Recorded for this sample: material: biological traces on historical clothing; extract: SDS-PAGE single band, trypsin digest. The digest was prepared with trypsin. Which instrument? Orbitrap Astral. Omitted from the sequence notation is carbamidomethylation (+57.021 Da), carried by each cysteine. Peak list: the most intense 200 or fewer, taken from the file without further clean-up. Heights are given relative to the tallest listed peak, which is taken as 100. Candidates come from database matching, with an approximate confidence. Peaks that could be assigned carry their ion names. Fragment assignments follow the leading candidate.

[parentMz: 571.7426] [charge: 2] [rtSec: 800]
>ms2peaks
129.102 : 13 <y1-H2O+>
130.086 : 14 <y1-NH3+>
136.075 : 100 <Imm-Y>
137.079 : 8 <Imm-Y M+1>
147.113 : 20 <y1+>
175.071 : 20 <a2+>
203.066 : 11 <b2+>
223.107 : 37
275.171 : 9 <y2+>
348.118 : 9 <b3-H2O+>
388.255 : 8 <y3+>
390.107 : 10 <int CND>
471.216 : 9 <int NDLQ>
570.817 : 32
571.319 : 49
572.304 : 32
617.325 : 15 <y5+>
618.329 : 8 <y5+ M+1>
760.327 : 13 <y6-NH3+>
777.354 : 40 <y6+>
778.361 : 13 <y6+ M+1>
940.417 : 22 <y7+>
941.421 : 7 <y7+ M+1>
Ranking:
- DSYCNDLQK | confident
Modifications: only the fixed ones | Elemental formula: C46H71N13O19S | Order taken from the database: D1-S2, N5-D6